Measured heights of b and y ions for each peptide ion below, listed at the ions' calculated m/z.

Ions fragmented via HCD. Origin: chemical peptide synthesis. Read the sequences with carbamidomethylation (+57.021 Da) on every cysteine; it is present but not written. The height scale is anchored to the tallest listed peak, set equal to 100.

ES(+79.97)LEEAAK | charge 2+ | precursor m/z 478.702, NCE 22
(147.113 42.0) y_1
(218.150 40.0) y_2
(289.187 65.0) y_3
(297.048 5.0) b_2
(330.682 5.0) y_6++
(418.230 100.0) y_4
(547.272 100.0) y_5
(660.356 20.0) y_6
(827.355 7.0) y_7

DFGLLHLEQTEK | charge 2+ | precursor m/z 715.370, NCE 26
(147.113 26.0) y_1
(263.103 14.0) b_2
(276.155 13.0) y_2
(320.124 60.0) b_3
(377.203 16.0) y_3
(433.208 43.0) b_4
(442.727 11.0) y_7++
(499.269 24.0) y_8++
(505.262 13.0) y_4
(527.272 1.0) b_9++
(546.292 19.0) b_5
(555.811 11.0) y_9++
(577.796 2.0) b_10++
(584.322 55.0) y_10++
(634.304 26.0) y_5
(657.856 83.0) y_11++
(683.351 29.0) b_6
(747.388 47.0) y_6
(796.435 18.0) b_7
(884.447 100.0) y_7
(925.478 14.0) b_8
(997.531 63.0) y_8
(1053.536 16.0) b_9
(1110.615 6.0) y_9
(1154.584 10.0) b_10
(1167.637 15.0) y_10
(1283.627 20.0) b_11

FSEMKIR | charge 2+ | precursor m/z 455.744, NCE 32
(175.119 25.0) y_1
(235.108 14.0) b_2
(274.173 9.0) y_4++
(288.203 14.0) y_2
(338.694 13.0) y_5++
(364.150 5.0) b_3
(382.210 56.0) y_6++
(416.298 26.0) y_3
(547.338 66.0) y_4
(676.381 79.0) y_5
(763.413 100.0) y_6

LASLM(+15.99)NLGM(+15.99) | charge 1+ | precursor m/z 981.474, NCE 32
(166.053 91.4) y_1
(223.075 100.0) y_2
(272.160 87.2) b_3
(336.159 44.3) y_3
(450.202 44.3) y_4
(532.280 45.7) b_5
(597.237 44.3) y_5
(646.323 74.3) b_6
(759.407 61.4) b_7